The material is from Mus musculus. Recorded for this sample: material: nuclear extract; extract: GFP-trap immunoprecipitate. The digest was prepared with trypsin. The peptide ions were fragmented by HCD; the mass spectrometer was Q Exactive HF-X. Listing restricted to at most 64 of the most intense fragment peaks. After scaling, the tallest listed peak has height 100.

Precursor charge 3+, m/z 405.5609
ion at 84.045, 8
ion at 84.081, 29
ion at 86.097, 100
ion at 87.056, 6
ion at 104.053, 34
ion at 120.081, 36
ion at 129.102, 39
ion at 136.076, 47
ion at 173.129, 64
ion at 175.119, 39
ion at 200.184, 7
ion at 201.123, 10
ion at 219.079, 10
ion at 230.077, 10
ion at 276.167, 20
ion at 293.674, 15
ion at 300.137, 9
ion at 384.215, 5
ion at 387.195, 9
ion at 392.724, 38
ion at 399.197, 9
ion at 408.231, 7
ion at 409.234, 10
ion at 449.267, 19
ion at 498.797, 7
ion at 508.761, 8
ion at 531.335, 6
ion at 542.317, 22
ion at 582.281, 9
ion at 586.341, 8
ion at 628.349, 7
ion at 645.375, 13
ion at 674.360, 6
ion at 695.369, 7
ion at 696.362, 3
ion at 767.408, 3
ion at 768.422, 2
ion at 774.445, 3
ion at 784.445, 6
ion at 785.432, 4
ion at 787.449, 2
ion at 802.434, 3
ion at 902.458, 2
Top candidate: MSVLPTPASRR (confident, 99%)
Molecular formula: C51H91N17O15S; Calculated mass: 1213.6601 Da; Precursor mass error: +0.6 ppm; Share of listed intensity explained: 45%; Species: Mus musculus; Residues the ladder does not order: P5-T6, P7-R10
Matched peaks: 175.119 = y1+ | 586.341 = y5+ | 293.674 = y5++ | 784.445 = y7+ | 392.724 = y7++ | 449.267 = y8++ | 498.797 = y9++ | 542.317 = y10++ | 219.079 = b2+ | 767.408 = y7-NH3+ | 384.215 = y7-NH3++ | 300.137 = b3-H2O+ | 86.097 = immonium L/I | 104.053 = immonium M